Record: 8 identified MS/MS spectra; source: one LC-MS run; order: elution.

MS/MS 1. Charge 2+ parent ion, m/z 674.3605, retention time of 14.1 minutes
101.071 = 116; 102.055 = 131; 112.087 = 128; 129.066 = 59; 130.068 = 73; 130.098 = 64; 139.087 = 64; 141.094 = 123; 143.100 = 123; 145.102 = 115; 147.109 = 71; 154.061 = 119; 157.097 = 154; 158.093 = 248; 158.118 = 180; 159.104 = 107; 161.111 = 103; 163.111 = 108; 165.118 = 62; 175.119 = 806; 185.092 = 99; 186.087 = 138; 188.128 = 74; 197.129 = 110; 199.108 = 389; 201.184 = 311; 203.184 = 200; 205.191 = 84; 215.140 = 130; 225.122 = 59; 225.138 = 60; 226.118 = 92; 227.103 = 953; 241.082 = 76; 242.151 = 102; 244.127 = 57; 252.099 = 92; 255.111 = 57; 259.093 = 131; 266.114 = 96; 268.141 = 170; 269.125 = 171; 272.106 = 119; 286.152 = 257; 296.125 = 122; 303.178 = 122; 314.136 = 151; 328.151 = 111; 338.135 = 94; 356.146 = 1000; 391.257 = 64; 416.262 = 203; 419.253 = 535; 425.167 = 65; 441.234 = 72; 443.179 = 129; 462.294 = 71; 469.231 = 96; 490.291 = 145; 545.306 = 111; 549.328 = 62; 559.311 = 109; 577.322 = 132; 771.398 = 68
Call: [iTRAQ8plex]-NASPEEIQR
Probability: 0.99
Could also be: none
Assignments:
101.071 Imm-Q
102.055 Imm-E
112.087 Imm-R-NH3
158.093 y_1-NH3
175.119 y_1
286.152 y_2-NH3
296.125 SPE-H2O internal
303.178 y_2
314.136 SPE internal
338.135 PEE-H2O internal
356.146 PEE internal
391.257 a_1
416.262 y_3
419.253 b_1
443.179 SPEE internal
462.294 a_2
469.231 PEEI internal
490.291 b_2
545.306 y_4
549.328 a_3
559.311 b_3-H2O
577.322 b_3
771.398 y_6

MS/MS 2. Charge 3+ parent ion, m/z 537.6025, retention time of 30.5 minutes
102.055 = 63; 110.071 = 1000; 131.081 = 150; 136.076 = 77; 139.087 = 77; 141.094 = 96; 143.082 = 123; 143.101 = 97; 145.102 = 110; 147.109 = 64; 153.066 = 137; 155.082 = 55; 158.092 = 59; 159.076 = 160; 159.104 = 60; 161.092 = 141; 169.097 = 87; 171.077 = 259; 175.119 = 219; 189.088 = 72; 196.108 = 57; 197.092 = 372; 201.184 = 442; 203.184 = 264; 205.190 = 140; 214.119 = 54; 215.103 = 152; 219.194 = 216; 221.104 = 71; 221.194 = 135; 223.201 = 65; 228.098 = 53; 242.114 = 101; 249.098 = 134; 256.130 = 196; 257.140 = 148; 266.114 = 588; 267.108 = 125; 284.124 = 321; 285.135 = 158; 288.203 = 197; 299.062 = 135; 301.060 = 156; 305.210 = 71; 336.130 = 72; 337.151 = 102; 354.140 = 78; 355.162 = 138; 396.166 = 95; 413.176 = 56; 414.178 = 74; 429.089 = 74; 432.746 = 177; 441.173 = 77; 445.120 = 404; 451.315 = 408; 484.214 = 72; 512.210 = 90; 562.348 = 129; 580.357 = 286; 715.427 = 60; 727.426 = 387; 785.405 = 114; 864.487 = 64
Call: [Acetyl]-ATSAASSEHFEK[iTRAQ8plex]
Probability: 0.90
Could also be: none
Assignments:
102.055 Imm-E
110.071 Imm-H
197.092 b_2-H2O
215.103 b_2
284.124 b_3-H2O
305.210 whole tag
336.130 SEH-H2O internal
354.140 SEH internal
355.162 b_4-H2O
396.166 EHF-H2O internal
414.178 EHF internal
432.746 y_4++
441.173 SSEH internal
451.315 y_1
562.348 y_2-H2O
580.357 y_2
727.426 y_3
864.487 y_4

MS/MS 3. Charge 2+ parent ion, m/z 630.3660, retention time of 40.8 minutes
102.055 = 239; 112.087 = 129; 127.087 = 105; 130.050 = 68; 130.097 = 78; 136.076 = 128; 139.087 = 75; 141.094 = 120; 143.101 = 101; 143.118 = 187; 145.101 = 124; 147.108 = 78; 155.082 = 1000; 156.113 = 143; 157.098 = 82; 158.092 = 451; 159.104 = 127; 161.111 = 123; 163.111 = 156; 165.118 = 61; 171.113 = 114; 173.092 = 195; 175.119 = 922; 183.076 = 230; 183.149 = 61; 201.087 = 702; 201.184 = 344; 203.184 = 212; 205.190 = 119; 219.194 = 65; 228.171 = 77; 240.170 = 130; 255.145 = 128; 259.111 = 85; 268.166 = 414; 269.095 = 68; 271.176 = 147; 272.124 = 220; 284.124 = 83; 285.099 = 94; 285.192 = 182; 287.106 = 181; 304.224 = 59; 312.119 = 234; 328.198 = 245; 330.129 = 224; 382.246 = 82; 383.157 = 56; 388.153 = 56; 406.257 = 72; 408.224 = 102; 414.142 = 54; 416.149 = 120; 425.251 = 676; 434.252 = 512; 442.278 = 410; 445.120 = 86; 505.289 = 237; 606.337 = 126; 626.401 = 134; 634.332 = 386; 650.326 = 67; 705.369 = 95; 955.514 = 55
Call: [iTRAQ8plex]-EAEALPGLR
Probability: 0.99
Could also be: none
Assignments:
102.055 Imm-E
112.087 Imm-R-NH3
158.092 y_1-NH3
175.119 y_1
268.166 LPG internal
271.176 y_2-NH3
272.124 AEA internal
328.198 y_3-NH3
406.257 a_1
425.251 y_4-NH3
434.252 b_1
442.278 y_4
505.289 b_2
606.337 a_3
626.401 y_6
634.332 b_3
705.369 b_4

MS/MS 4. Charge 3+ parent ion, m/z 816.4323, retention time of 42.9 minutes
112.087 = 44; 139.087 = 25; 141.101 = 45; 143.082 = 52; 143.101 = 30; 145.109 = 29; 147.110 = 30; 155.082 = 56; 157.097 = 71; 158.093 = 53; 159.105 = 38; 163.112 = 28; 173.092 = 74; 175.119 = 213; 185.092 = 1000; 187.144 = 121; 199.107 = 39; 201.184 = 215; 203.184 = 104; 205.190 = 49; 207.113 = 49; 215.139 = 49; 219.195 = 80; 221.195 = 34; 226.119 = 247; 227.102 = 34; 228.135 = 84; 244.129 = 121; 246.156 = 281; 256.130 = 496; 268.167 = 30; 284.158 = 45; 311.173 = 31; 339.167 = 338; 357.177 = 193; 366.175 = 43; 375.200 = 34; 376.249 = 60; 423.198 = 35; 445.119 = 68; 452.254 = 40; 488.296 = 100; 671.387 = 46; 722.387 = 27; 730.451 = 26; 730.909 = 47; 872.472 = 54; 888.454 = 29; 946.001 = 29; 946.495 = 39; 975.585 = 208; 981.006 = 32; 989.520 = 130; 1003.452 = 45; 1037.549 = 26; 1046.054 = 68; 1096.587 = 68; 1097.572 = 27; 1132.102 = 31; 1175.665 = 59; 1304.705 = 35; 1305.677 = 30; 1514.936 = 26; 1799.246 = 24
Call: [Acetyl]-AAATLSFGPEREAEPAK[iTRAQ8plex]EAR
Probability: 0.99
Could also be: none
Assignments:
112.087 Imm-R-NH3
143.082 AA internal
155.082 GP internal
157.097 a_2
158.093 y_1-NH3
173.092 AT internal
175.119 y_1
185.092 b_2
187.144 TL-CO internal
199.107 PE-CO internal
215.139 TL internal
226.119 AAT-H2O internal
227.102 PE internal
228.135 a_3
244.129 AAT internal
246.156 y_2
256.130 b_3
339.167 b_4-H2O
357.177 b_4
375.200 y_3
452.254 b_5-H2O
488.296 y_6++
730.909 y_10++
872.472 y_13++
946.001 y_14++
946.495 y_14++ 13C
975.585 y_6
981.006 y_15-NH3++
989.520 y_15++
1037.549 y_16-NH3++
1046.054 y_16++
1096.587 y_17++
1132.102 y_18++
1175.665 y_8
1304.705 y_9

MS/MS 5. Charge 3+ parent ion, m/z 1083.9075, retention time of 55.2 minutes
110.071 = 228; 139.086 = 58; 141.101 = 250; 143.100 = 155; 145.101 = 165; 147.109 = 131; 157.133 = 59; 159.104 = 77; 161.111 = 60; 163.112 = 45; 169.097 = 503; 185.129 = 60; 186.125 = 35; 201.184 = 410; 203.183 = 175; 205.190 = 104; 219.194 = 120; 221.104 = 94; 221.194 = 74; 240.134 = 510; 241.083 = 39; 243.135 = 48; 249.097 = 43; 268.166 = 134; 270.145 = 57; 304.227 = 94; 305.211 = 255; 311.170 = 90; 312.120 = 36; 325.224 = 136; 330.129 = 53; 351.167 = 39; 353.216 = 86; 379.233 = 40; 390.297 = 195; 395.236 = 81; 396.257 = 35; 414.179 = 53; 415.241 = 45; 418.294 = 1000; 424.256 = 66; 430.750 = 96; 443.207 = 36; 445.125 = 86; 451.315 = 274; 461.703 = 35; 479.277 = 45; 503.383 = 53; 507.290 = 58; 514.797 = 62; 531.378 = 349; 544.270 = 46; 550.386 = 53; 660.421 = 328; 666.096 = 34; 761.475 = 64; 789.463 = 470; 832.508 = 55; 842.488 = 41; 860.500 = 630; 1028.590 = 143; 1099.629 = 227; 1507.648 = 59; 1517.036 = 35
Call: [iTRAQ8plex]-IIEEAPAAIATPAVFEHM[Oxidation]EQC[Carbamidomethyl]AVK[iTRAQ8plex]
Probability: 0.90
Could also be: none
Assignments:
110.071 Imm-H
141.101 AP-CO internal
157.133 AI-CO internal
169.097 AP internal
185.129 AI internal
240.134 APA internal
243.135 IE internal
268.166 PAV internal
270.145 ATP internal
305.211 whole tag
311.170 APAA internal
312.120 EEA-H2O internal
330.129 EEA internal
353.216 PAAI internal
390.297 a_1
414.179 FEH internal
418.294 b_1
424.256 PAAIA internal
443.207 IEEA internal
451.315 y_1
503.383 a_2
531.378 b_2
544.270 PAVFE internal
550.386 y_2
660.421 b_3
761.475 a_4
789.463 b_4
832.508 a_5
842.488 b_5-H2O
860.500 b_5
1028.590 b_7
1099.629 b_8

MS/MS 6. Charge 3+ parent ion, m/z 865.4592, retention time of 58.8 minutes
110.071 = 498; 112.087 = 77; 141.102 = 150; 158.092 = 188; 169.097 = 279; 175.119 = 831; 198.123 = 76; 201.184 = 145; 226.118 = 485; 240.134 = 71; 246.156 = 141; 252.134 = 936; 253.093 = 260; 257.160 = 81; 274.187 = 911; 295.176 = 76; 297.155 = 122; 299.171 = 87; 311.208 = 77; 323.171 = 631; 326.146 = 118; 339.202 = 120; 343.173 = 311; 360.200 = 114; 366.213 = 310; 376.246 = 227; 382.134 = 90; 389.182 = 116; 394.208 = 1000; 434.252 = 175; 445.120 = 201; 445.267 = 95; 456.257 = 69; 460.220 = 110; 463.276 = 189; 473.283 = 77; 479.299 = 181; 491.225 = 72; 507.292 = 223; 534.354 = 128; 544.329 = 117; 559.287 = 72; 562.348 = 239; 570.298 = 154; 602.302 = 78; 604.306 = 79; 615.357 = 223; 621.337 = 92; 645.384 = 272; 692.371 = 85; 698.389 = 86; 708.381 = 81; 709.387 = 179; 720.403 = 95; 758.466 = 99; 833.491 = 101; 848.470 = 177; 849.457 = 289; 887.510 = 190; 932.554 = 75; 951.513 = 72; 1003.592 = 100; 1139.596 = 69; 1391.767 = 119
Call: [iTRAQ8plex]-ASVM[Oxidation]LEHDPQYAVILAFDVR
Probability: 0.99
Could also be: none
Assignments:
110.071 Imm-H
112.087 Imm-R-NH3
158.092 y_1-NH3
175.119 y_1
257.160 y_2-NH3
274.187 y_2
360.200 VM[Oxidation]L internal
376.246 b_1
382.134 EHD internal
389.182 PQY internal
445.267 b_2-H2O
460.220 PQYA internal
534.354 a_3
559.287 PQYAV internal
562.348 b_3
602.302 b_8++
645.384 b_4-CH4SO
709.387 b_4
720.403 y_6
758.466 b_5-CH4SO
833.491 y_7
887.510 b_6-CH4SO
932.554 y_8
951.513 b_6
1003.592 y_9
1139.596 b_8-CH4SO
1391.767 y_12

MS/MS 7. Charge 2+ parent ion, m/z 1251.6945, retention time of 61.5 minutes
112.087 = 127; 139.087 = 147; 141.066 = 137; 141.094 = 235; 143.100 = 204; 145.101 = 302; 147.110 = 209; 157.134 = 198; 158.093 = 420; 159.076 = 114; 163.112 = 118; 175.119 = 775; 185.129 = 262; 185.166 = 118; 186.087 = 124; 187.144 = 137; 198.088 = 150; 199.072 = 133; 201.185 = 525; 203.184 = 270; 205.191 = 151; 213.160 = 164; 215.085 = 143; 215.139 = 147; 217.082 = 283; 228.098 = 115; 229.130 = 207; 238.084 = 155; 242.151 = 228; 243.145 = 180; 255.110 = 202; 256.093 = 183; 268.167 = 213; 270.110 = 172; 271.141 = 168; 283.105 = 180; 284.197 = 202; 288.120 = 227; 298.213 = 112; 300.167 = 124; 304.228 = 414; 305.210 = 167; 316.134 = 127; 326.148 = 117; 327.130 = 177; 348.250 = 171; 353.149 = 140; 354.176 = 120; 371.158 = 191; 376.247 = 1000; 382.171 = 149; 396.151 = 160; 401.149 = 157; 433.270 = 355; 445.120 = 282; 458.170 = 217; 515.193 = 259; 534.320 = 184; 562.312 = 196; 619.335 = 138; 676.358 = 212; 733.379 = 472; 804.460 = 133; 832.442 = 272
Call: [iTRAQ8plex]-AGEGGGVIQGSASEATLVALLAAR
Probability: 0.90
Could also be: none
Assignments:
112.087 Imm-R-NH3
158.093 y_1-NH3
175.119 y_1
229.130 y_2-NH3
270.110 ASE-H2O internal
271.141 GGGV internal
284.197 LVA internal
288.120 ASE internal
298.213 ALL internal
300.167 y_3-NH3
305.210 whole tag
348.250 a_1
376.247 b_1
433.270 b_2
534.320 a_3
562.312 b_3
619.335 b_4
676.358 b_5
733.379 b_6
804.460 a_7
832.442 b_7

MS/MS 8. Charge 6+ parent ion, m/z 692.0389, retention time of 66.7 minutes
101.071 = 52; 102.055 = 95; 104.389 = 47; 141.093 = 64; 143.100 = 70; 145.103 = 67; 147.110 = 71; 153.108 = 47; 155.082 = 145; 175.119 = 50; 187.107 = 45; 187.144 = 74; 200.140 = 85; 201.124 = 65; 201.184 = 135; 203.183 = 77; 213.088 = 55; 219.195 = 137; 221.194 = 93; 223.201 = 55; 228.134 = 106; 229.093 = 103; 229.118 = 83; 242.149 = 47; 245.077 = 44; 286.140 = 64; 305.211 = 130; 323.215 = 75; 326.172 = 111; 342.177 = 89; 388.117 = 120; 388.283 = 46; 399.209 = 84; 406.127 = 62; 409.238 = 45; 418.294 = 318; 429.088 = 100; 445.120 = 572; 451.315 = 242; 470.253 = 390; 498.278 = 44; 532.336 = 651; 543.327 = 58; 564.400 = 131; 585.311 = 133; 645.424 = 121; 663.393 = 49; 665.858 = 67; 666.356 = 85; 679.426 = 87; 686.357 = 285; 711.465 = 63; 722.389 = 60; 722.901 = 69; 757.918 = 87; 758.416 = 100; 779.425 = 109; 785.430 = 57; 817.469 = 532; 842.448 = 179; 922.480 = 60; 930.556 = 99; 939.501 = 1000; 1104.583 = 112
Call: [iTRAQ8plex]-LNIGDLQATK[iTRAQ8plex]ETIEDVEEM[Oxidation]LNNLPGVTSVHSR
Probability: 0.90
Could also be: none
Assignments:
101.071 Imm-Q
102.055 Imm-E
155.082 PG internal
175.119 y_1
187.107 SV internal
200.140 NI-CO internal
201.124 VT internal
228.134 NI internal
229.093 NN internal
229.118 DL internal
242.149 LQ internal
245.077 ED internal
286.140 IGD internal
305.211 whole tag
342.177 LNN internal
388.117 EEM[Oxidation]-H2O internal
399.209 y_3
406.127 EEM[Oxidation] internal
418.294 b_1
470.253 y_9++
498.278 y_4
532.336 b_2
585.311 y_5
645.424 b_3
663.393 TK[iTRAQ8plex]E internal
686.357 y_6
785.430 y_7
817.469 b_5
842.448 y_8
922.480 y_9-NH3
930.556 b_6
939.501 y_9

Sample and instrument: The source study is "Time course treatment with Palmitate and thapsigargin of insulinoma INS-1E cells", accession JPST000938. The sample material stems from Rattus rattus. Sample conditions: material: INS-1E insulinoma cells; strain: INS-1E. enzyme=trypsin. Measured on LTQ Orbitrap Velos (HCD).